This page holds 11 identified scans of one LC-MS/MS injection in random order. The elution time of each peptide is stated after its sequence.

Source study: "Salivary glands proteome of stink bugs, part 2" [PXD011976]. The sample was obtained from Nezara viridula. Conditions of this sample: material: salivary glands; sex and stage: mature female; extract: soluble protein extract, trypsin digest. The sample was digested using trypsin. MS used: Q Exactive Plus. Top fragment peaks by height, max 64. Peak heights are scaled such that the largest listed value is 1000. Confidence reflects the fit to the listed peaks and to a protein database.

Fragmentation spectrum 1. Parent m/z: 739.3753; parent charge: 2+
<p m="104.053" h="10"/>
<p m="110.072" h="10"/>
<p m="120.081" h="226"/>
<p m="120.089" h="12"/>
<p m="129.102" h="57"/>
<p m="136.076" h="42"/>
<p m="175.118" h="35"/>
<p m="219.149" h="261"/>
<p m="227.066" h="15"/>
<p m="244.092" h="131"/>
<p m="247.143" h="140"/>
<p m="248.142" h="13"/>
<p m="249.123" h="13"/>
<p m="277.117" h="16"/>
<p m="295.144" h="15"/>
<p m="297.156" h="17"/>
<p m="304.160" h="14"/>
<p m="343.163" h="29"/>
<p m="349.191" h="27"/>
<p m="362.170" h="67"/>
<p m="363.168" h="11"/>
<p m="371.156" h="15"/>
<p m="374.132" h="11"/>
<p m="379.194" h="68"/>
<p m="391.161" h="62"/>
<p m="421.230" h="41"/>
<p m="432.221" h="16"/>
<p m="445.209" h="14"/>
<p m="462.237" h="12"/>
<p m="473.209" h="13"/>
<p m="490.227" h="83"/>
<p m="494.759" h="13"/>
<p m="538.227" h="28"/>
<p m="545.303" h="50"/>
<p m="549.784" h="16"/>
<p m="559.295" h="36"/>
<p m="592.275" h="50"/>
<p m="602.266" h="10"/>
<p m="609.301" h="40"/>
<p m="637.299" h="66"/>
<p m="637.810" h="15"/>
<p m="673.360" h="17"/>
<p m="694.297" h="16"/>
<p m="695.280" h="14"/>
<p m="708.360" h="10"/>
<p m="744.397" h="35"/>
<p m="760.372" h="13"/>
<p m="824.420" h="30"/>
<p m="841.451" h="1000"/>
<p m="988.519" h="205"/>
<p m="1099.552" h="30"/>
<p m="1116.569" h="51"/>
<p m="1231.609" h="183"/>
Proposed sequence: FVDQFPAQLQER
Est. probability: 0.99
Peak assignments: F immonium = 120.08; y1 = 175.12; a2 = 219.15; int. DQ = 244.09; b2 = 247.14; int. PAQ = 297.16; y2 = 304.16; int. VDQ = 343.16; b3 = 362.17; int. DQF = 391.16; y7++ = 421.23; y3 = 432.22; b4 = 490.23; y8++ = 494.76; y4 = 545.30; y9-H2O++ = 549.78; a5 = 609.30; b5 = 637.30; y5 = 673.36; y6 = 744.40; y7-NH3 = 824.42; y7 = 841.45; y8 = 988.52; y9-NH3 = 1099.55; y9 = 1116.57; y10 = 1231.61
Recorded at 34.0 min

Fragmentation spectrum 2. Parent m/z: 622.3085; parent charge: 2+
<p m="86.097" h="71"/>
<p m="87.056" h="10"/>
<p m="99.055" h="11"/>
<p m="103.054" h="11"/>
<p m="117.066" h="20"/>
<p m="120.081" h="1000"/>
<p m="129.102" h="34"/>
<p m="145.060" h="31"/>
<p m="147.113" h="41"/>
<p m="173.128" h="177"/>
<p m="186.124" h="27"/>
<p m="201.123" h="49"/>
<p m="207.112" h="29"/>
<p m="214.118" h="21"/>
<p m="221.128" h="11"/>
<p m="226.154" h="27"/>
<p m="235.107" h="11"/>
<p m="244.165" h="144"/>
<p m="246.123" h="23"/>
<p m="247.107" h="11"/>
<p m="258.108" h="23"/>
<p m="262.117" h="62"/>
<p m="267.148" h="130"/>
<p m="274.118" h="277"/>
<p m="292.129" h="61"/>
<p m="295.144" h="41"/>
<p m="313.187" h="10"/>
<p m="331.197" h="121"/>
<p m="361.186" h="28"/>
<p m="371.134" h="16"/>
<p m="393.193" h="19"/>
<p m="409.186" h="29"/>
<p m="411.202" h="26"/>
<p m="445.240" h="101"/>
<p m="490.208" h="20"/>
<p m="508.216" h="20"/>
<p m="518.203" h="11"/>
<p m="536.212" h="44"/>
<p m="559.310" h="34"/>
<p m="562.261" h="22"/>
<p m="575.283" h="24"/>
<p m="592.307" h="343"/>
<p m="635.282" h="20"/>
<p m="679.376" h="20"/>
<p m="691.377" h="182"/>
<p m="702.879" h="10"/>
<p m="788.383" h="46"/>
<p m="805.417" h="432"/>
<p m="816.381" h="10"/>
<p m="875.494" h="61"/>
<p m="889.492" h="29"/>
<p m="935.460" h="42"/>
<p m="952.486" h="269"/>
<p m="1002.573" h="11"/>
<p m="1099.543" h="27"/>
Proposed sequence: GSFFNVFNSPK
Est. probability: 0.99
Peak assignments: N immonium = 87.06; a2 = 117.07; F immonium = 120.08; y1-H2O = 129.10; b2 = 145.06; y1 = 147.11; int. NV-CO = 186.12; int. SF-CO = 207.11; int. NV = 214.12; y2-H2O = 226.15; int. SF = 235.11; y2 = 244.17; int. FN = 262.12; int. FF-CO = 267.15; b3-H2O = 274.12; b3 = 292.13; int. FF = 295.14; y3-H2O = 313.19; y3 = 331.20; int. FNV = 361.19; int. FFN = 409.19; y4 = 445.24; b5-NH3 = 536.21; y5-NH3 = 575.28; y5 = 592.31; b6-NH3 = 635.28; y6 = 691.38; y7 = 805.42; y8-NH3 = 935.46; y8 = 952.49
Recorded at 43.7 min

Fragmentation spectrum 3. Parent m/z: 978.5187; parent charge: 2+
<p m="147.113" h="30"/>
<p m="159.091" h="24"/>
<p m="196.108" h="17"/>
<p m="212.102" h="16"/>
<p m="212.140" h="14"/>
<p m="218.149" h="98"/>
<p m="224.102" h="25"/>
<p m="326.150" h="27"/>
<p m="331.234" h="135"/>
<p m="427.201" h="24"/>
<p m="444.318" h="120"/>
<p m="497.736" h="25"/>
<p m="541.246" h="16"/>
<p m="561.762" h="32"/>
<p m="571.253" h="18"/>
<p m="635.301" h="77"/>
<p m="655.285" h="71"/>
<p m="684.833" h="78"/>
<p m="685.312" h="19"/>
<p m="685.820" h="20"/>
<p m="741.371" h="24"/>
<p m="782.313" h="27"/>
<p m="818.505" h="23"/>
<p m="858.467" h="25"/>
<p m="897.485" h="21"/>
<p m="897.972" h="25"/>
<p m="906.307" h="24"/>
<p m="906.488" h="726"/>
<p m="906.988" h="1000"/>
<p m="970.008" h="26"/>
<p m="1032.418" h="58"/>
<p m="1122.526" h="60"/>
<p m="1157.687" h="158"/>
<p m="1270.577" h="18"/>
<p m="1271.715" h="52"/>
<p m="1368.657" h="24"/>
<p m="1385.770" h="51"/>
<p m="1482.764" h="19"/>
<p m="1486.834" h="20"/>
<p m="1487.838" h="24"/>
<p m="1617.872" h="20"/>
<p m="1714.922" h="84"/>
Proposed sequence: GSPPMTNNPLEQFVILAK
Est. probability: 0.99
Peak assignments: y1 = 147.11; int. NP = 212.10; y2 = 218.15; b3-H2O = 224.10; int. PPM = 326.15; y3 = 331.23; int. PPMT = 427.20; y4 = 444.32; int. PPMTN = 541.25; b6 = 571.25; int. PPMTNN = 655.29; b8-NH3 = 782.31; y7 = 818.51; y16-H2O++ = 897.49; y16-NH3++ = 897.97; y16++ = 906.49; y16++ iso1 = 906.99; p-NH3++ = 970.01; y10 = 1157.69; y11 = 1271.72; y12 = 1385.77; y13 = 1486.83; y13 iso1 = 1487.84; y14 = 1617.87; y15 = 1714.92
Recorded at 56.9 min

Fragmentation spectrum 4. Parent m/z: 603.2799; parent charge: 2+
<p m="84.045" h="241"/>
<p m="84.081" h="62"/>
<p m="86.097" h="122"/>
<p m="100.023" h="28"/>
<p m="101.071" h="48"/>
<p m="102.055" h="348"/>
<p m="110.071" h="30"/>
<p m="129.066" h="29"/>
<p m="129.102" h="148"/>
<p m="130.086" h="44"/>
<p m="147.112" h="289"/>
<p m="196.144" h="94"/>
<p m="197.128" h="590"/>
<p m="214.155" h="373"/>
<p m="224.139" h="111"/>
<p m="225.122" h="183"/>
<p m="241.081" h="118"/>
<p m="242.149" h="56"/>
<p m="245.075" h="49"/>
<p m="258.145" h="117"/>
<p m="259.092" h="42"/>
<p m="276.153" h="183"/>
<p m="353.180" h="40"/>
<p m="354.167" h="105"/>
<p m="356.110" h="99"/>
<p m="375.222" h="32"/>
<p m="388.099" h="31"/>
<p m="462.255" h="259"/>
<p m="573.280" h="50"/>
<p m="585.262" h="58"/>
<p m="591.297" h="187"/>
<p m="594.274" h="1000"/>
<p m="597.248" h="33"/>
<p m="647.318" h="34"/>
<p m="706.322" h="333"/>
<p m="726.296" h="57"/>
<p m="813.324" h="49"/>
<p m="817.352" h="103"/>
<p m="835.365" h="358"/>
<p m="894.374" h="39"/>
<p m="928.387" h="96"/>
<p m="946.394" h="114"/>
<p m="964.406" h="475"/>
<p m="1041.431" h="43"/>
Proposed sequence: QLEEDESVEK
Est. probability: 0.99
Peak assignments: E-H2O immonium = 84.05; K-NH3 immonium = 84.08; L/I immonium = 86.10; a1 = 101.07; E immonium = 102.06; y1-H2O = 129.10; y1-NH3 = 130.09; y1 = 147.11; a2 = 214.16; b2-H2O = 224.14; b2-NH3 = 225.12; int. EE-H2O = 241.08; b2 = 242.15; int. ED = 245.08; y2-H2O = 258.15; int. EE = 259.09; y2 = 276.15; b3-H2O = 353.18; b3-NH3 = 354.17; y3 = 375.22; y4 = 462.26; y5 = 591.30; p-H2O++ = 594.27; b5-H2O = 597.25; y6 = 706.32; b6-H2O = 726.30; b7-H2O = 813.32; y7-H2O = 817.35; y7 = 835.37; y8-H2O = 946.39; y8 = 964.41; b9-H2O = 1041.43
Recorded at 14.2 min

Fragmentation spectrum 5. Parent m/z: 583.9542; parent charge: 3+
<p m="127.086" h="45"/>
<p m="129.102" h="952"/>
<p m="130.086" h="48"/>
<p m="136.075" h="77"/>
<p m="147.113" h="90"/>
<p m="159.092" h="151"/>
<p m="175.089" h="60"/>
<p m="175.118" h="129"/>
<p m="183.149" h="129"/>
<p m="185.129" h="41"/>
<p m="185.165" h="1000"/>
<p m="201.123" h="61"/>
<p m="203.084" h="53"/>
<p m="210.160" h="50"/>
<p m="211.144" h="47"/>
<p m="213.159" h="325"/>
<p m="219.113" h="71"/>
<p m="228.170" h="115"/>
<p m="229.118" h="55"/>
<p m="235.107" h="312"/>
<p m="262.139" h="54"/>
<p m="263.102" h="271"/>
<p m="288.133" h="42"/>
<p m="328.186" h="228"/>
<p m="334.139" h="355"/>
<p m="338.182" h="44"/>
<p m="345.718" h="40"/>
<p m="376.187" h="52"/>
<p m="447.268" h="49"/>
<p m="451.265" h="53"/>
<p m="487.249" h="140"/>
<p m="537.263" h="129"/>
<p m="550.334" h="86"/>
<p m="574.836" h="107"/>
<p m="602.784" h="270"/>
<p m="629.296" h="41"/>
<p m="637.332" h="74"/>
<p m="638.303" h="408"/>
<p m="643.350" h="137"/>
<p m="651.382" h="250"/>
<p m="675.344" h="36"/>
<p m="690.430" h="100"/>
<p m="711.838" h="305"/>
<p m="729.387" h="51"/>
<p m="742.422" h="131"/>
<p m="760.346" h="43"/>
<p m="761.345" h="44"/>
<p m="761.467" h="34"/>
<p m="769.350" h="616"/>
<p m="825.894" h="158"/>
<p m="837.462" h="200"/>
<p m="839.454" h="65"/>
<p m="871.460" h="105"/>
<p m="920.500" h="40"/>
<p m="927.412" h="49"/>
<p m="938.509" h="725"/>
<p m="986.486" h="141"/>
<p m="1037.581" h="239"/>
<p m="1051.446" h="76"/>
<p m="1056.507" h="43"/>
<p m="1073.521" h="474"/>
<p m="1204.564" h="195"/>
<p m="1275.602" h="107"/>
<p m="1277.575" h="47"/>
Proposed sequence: VLDFAMSDEVRPQDK
Est. probability: 0.99
Peak assignments: y1-H2O = 129.10; y1-NH3 = 130.09; y1 = 147.11; int. AM-CO = 175.09; a2 = 185.17; int. LD-CO = 201.12; int. AM = 203.08; b2 = 213.16; int. FA = 219.11; int. LD = 229.12; int. DF-CO = 235.11; y2 = 262.14; int. DF = 263.10; b3 = 328.19; int. DFA = 334.14; int. LDF = 376.19; y4 = 487.25; y9++ = 537.26; y10++ = 602.78; y11-H2O++ = 629.30; y11++ = 638.30; y5 = 643.35; y12++ = 711.84; y6 = 742.42; y13-H2O++ = 760.35; y13++ = 769.35; y14++ = 825.89; y7 = 871.46; y8 = 986.49; y9 = 1073.52; y10 = 1204.56; y11 = 1275.60
Another precursor seems to contribute: KVTWTVLYR/2 at m/z 583.34, with y1 = 175.12; b2 = 228.17; y2 = 338.18; y3 = 451.27; y4 = 550.33; y5 = 651.38; y6 = 837.46; y7 = 938.51; y8 = 1037.58
Recorded at 32.4 min

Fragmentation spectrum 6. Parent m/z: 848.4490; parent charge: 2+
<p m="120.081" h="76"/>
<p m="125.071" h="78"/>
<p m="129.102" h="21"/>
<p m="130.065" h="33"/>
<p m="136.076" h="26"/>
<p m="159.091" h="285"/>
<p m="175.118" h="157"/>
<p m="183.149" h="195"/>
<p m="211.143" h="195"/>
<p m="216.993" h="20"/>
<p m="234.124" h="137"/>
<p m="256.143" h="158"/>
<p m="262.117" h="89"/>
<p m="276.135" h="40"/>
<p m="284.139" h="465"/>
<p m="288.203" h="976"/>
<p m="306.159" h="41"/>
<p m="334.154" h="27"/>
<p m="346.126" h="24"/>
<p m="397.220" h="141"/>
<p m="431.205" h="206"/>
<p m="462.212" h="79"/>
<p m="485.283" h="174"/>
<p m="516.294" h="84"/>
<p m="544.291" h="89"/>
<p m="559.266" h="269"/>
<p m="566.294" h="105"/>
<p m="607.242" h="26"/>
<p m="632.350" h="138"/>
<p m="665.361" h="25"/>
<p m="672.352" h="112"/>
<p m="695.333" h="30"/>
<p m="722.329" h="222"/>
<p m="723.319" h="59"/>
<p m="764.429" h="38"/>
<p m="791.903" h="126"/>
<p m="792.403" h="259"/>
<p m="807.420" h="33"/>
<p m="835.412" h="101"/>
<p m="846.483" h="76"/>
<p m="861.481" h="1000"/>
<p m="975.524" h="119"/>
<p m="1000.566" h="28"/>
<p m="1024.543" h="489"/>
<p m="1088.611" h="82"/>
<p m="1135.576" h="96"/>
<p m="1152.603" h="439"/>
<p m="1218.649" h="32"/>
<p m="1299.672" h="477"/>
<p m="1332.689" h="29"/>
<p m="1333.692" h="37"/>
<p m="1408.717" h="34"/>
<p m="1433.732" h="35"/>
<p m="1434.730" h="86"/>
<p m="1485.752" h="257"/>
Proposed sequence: IPWFQYPVVYDIR
Est. probability: 0.99
Peak assignments: F immonium = 120.08; Y immonium = 136.08; W immonium = 159.09; y1 = 175.12; a2 = 183.15; b2 = 211.14; int. PW-CO = 256.14; int. FQ = 276.14; int. PW = 284.14; y2 = 288.20; int. WF-CO = 306.16; int. WF = 334.15; b3 = 397.22; int. PWF = 431.21; int. WFQ = 462.21; a4 = 516.29; b4 = 544.29; int. PWFQ = 559.27; y4 = 566.29; y5 = 665.36; b5 = 672.35; int. PWFQY = 722.33; y6 = 764.43; y12++ = 791.90; a6 = 807.42; b6 = 835.41; y7 = 861.48; y8 = 1024.54; y9-NH3 = 1135.58; y9 = 1152.60; y10 = 1299.67; y11 = 1485.75
Another precursor seems to contribute: NFTDEIETLFPNVR/2 at m/z 847.92, with b2 = 262.12; y4 = 485.28; y5 = 632.35; y7 = 846.48; y8 = 975.52; y9 = 1088.61; y12 = 1433.73
Recorded at 56.8 min

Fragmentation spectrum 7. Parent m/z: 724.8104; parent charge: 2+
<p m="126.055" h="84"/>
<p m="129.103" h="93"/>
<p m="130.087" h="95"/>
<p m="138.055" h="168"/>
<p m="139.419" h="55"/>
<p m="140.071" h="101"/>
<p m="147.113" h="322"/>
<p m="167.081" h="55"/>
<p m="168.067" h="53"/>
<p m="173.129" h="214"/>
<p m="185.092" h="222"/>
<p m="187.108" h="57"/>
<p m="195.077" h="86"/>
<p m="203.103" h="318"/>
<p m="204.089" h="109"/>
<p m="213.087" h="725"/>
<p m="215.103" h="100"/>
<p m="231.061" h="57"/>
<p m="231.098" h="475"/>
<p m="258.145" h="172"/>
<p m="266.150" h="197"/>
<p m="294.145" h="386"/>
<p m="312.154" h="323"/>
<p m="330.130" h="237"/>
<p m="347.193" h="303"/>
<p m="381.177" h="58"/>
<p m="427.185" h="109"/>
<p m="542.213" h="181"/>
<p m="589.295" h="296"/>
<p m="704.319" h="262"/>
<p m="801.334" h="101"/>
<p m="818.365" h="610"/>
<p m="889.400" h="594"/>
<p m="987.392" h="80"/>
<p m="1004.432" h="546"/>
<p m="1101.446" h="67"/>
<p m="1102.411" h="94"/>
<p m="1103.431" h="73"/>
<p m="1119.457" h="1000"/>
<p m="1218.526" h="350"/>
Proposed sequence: ETVDDANDNQAEK
Est. probability: 0.99
Peak assignments: y1-H2O = 129.10; y1-NH3 = 130.09; y1 = 147.11; int. VD-CO = 187.11; a2 = 203.10; b2-H2O = 213.09; int. VD = 215.10; int. DD = 231.06; b2 = 231.10; y2-H2O = 258.15; b3-H2O = 312.15; int. VDD = 330.13; y3 = 347.19; b4-H2O = 427.19; b5-H2O = 542.21; y5 = 589.30; y6 = 704.32; y7-NH3 = 801.33; y7 = 818.37; y8 = 889.40; y9-NH3 = 987.39; y9 = 1004.43; y10-H2O = 1101.45; y10 = 1119.46; y11 = 1218.53
Recorded at 11.8 min

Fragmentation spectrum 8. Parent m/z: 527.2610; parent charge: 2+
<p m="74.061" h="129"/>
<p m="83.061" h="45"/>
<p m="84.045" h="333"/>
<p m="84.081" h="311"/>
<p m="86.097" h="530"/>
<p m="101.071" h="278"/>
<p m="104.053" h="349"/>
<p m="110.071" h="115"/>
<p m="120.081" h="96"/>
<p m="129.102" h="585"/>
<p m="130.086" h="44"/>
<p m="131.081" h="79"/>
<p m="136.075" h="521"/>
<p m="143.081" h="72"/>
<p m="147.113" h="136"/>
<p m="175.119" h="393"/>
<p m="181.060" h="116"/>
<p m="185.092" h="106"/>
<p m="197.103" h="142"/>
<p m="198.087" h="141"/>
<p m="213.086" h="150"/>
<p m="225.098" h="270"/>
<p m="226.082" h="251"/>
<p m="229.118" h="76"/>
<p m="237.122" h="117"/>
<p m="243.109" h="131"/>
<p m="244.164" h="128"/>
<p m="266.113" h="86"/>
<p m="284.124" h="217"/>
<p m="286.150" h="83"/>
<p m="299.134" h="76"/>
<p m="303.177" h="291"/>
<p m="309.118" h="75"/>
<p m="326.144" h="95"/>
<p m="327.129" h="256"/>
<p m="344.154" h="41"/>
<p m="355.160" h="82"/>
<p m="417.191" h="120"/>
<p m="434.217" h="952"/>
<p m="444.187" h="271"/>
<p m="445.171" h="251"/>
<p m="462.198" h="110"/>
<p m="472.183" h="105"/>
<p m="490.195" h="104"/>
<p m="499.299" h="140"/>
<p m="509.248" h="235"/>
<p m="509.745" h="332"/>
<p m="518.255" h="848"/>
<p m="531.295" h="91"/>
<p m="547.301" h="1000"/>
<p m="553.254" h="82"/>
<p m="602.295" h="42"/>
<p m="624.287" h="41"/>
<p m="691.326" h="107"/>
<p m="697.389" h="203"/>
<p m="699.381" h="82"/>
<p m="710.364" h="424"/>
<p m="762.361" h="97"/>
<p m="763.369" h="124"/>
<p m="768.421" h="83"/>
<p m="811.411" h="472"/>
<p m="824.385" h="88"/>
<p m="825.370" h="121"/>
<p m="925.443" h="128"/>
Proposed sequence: QNTYIMQR
Est. probability: 0.99
Peak assignments: T immonium = 74.06; Q-NH3 immonium = 84.05; L/I immonium = 86.10; a1 = 101.07; M immonium = 104.05; Y immonium = 136.08; y1 = 175.12; b2-H2O = 225.10; b2-NH3 = 226.08; b2 = 243.11; y2-NH3 = 286.15; y2 = 303.18; b3-H2O = 326.14; b3-NH3 = 327.13; b3 = 344.15; y3-NH3 = 417.19; y3 = 434.22; b4-NH3 = 490.20; p-H2O++ = 518.26; y4 = 547.30; b5-H2O = 602.30; y5 = 710.36; y6 = 811.41
Recorded at 18.7 min

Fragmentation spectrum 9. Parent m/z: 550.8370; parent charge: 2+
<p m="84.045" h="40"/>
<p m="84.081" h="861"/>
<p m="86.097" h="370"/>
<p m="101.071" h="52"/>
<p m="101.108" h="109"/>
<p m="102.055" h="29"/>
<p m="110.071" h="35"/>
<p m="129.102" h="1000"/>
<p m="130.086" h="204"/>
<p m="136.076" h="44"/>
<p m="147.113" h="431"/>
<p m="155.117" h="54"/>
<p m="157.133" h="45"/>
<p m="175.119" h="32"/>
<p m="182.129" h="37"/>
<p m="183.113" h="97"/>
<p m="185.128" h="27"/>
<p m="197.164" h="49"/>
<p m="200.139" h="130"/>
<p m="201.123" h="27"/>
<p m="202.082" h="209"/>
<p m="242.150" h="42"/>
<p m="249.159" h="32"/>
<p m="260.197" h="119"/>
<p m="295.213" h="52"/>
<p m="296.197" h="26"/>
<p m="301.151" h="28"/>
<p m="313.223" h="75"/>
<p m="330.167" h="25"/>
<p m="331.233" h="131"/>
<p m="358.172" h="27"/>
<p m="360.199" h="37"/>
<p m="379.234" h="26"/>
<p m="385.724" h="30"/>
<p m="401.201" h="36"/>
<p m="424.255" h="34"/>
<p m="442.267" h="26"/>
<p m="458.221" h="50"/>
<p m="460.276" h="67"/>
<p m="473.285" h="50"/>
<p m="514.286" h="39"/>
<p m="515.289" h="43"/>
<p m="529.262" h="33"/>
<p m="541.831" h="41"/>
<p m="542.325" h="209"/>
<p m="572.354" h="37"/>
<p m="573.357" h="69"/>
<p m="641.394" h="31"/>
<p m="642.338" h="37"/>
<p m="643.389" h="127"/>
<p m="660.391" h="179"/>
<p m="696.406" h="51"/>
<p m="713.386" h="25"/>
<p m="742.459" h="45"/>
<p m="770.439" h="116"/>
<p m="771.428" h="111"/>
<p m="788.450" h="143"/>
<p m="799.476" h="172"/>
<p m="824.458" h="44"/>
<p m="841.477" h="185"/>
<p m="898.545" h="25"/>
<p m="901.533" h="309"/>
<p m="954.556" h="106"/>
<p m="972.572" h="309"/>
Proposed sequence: KALQSLEALK
Est. probability: 0.99
Peak assignments: E-H2O immonium = 84.05; K-NH3 immonium = 84.08; L/I immonium = 86.10; Q immonium = 101.07; a1 = 101.11; E immonium = 102.06; y1-H2O = 129.10; y1-NH3 = 130.09; y1 = 147.11; int. AL-CO = 157.13; b2-H2O = 182.13; b2-NH3 = 183.11; int. AL = 185.13; b2 = 200.14; int. SL = 201.12; int. LQ = 242.15; y2 = 260.20; b3-H2O = 295.21; b3-NH3 = 296.20; b3 = 313.22; int. SLE = 330.17; y3 = 331.23; b7++ = 385.72; int. SLEA = 401.20; b4-NH3 = 424.26; y4-H2O = 442.27; int. QSLE = 458.22; y4 = 460.28; p-H2O++ = 541.83; p-NH3++ = 542.33; y5 = 573.36; b6 = 641.39; y6 = 660.39; b7 = 770.44; y7-NH3 = 771.43; y7 = 788.45; b8 = 841.48; y8 = 901.53; b9 = 954.56; y9 = 972.57
Recorded at 23.1 min

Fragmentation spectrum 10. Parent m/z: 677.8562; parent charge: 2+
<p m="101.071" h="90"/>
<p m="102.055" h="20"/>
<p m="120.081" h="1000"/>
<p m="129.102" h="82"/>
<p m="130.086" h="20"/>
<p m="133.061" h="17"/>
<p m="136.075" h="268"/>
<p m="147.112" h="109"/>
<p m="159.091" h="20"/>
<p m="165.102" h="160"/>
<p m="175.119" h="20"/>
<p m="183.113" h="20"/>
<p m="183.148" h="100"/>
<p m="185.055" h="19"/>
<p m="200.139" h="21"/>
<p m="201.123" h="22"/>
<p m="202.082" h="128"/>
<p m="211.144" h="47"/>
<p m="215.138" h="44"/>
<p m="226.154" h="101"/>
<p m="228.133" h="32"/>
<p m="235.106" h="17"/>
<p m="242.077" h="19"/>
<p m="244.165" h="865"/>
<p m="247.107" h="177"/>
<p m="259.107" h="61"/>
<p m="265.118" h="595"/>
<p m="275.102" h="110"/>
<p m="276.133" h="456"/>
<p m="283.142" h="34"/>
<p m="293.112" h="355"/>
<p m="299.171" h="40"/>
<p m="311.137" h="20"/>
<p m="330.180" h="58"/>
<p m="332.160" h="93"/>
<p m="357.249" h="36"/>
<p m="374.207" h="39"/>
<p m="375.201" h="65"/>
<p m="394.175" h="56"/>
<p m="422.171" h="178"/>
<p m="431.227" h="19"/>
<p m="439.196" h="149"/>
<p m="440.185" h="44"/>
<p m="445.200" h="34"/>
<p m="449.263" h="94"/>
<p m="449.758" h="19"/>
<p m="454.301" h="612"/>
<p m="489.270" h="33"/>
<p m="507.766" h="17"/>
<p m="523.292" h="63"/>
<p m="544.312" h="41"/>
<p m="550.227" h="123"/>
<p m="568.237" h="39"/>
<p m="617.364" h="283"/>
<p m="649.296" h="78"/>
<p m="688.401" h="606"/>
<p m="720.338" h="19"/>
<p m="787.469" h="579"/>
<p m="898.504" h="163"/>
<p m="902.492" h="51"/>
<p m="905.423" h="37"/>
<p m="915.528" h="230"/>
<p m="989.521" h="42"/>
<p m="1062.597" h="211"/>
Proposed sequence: EYFQVAYPLPK
Est. probability: 0.99
Peak assignments: Q immonium = 101.07; a1 = 102.06; F immonium = 120.08; y1-H2O = 129.10; y1-NH3 = 130.09; Y immonium = 136.08; y1 = 147.11; int. PL-CO = 183.15; int. QV-CO = 200.14; int. PL = 211.14; y2-H2O = 226.15; int. QV = 228.13; int. AY = 235.11; y2 = 244.17; a2 = 265.12; b2-H2O = 275.10; int. FQ = 276.13; int. YF-CO = 283.14; b2 = 293.11; int. QVA = 299.17; int. YF = 311.14; int. AYP = 332.16; y3 = 357.25; int. YPL = 374.21; int. FQV = 375.20; b3-H2O = 422.17; int. VAYP = 431.23; int. YFQ = 439.20; b3 = 440.19; y8-NH3++ = 449.76; y4 = 454.30; y9-NH3++ = 523.29; b4-H2O = 550.23; b4 = 568.24; y5 = 617.36; b5-H2O = 649.30; y6 = 688.40; b6-H2O = 720.34; y7 = 787.47; y8-NH3 = 898.50; y8 = 915.53; y9 = 1062.60
Recorded at 40.5 min

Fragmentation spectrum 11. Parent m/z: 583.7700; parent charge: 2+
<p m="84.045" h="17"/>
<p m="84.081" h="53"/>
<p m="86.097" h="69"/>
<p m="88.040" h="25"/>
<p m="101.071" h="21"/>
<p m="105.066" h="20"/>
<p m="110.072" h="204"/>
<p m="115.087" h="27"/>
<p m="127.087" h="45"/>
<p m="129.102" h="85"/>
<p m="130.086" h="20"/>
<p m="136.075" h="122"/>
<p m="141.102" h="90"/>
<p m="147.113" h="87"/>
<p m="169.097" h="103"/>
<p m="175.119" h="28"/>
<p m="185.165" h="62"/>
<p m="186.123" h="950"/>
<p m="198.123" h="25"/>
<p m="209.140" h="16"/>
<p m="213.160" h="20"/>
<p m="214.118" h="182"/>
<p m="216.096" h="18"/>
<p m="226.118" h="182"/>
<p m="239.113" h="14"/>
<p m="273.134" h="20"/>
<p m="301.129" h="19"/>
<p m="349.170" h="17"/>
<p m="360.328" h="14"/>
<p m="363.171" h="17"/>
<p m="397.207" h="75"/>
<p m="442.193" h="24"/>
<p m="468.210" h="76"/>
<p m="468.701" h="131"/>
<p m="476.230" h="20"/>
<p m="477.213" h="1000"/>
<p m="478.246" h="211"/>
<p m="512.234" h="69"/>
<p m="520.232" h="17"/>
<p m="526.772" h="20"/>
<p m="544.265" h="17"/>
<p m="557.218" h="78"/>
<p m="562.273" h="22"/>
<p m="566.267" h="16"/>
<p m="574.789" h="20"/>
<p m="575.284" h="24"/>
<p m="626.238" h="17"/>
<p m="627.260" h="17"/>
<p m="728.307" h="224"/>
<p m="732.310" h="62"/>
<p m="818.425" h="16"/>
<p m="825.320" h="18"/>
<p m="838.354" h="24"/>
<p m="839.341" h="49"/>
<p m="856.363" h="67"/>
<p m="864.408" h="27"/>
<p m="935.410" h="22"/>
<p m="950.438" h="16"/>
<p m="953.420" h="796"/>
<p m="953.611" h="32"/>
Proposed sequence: NVPQTDDSYK
Est. probability: 0.99
Peak assignments: Q-NH3 immonium = 84.05; K-NH3 immonium = 84.08; D immonium = 88.04; Q immonium = 101.07; y1-H2O = 129.10; y1-NH3 = 130.09; Y immonium = 136.08; y1 = 147.11; a2 = 186.12; int. PQ-CO = 198.12; b2 = 214.12; int. PQ = 226.12; y3 = 397.21; int. PQTD = 442.19; y8-H2O++ = 468.21; y8-NH3++ = 468.70; y8++ = 477.21; y4 = 512.23; int. PQTDD = 557.22; y5 = 627.26; y6 = 728.31; y7-H2O = 838.35; y7 = 856.36; y8-H2O = 935.41; y8 = 953.42
Recorded at 13.6 min